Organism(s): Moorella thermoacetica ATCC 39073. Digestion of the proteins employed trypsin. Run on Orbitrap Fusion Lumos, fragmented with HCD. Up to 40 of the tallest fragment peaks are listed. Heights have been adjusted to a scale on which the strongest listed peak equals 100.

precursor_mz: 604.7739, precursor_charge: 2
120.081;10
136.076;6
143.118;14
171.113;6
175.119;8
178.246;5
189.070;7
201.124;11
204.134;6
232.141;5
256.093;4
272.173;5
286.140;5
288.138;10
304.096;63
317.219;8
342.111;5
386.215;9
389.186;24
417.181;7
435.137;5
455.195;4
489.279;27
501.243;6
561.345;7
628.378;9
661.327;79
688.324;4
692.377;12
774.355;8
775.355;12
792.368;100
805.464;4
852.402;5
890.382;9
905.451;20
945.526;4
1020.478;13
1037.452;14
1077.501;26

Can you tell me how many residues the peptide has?
Residues: 11.

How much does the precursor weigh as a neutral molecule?
1207.533 Da, where the mass equals 2 times (m/z − 1.00728).

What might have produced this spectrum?
MGDIMGDLNSR [very high, 99%]

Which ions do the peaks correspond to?
y1	175.119
b2	189.070
int. GDI	286.140
b3	304.096
a4	389.186
b4	417.181
y4	489.279
y6	661.327
y7-H2O	774.355
y7	792.368
y8	905.451
y9	1020.478
y10	1077.501

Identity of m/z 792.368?
The peak at m/z 792.368 is assigned to y7, which represents the last 7 residues (MGDLNSR), charge 1+.